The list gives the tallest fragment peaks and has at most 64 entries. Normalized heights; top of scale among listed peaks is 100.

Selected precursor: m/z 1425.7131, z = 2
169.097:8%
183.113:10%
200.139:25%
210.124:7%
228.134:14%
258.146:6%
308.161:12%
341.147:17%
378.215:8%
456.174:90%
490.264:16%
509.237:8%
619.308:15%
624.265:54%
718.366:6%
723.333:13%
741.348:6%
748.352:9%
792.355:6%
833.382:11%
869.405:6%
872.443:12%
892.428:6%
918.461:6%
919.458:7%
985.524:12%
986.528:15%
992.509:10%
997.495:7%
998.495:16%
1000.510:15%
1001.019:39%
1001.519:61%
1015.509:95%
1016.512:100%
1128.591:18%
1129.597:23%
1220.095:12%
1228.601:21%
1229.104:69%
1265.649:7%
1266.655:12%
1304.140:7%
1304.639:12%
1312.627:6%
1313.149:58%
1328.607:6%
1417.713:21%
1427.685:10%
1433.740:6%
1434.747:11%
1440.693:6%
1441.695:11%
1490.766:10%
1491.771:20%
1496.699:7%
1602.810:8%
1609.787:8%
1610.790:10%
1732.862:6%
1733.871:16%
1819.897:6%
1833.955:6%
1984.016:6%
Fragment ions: 490.264 is y4, 619.308 is y5 +E, 748.352 is y6 +E, 918.461 is y8 +GL, 1015.509 is y9 +P, 1128.591 is y10 +L, 1265.649 is y11 +H, 1433.740 is y13 +PA, 1490.766 is y14 +G, 1732.862 is y16 +NQ, 1000.510 is y19²⁺ +PAV, 228.134 is b2 +QV, 258.146 is y2-NH3, 997.495 is y9-H2O, 210.124 is b2-H2O, 308.161 is b3-NH3, 378.215 is b4-H2O, 833.382 is b9-H2O, 1496.699 is b16-H2O, 200.139 is a2, 341.147 is int(PGGE), 456.174 is int(PGGED), 509.237 is int(PAPGGE), 919.458 is y8+i, 1016.512 is y9+i, 1129.597 is y10+i
Peptide candidates:
1. QVPAPGGEDPAVNQGPAHLPGLEESQQK | 90%
PTMs: none
Theoretical neutral mass: 2849.3944 Da
Error: +6.0 ppm
Intensity explained: 47%
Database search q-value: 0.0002
Protein match: Fetuin-B (FETUB, A0A6J2CI66)
Location: 257-284
Precursor neutral mass: 2849.412 Da
Order not fixed by the main ion series: Q1-V2, P3-D9, P10-V12, N13-Q14, P16-A17, G21-L22, S25-K28

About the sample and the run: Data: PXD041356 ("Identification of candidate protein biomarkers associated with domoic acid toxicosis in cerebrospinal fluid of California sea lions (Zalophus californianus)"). The sample derives from Zalophus californianus. Recorded for this sample: material: cerebrospinal fluid; setting: stranded animals in rehabilitation, collected post-mortem. The digest was prepared with trypsin. Acquisition instrument: Orbitrap Fusion Lumos.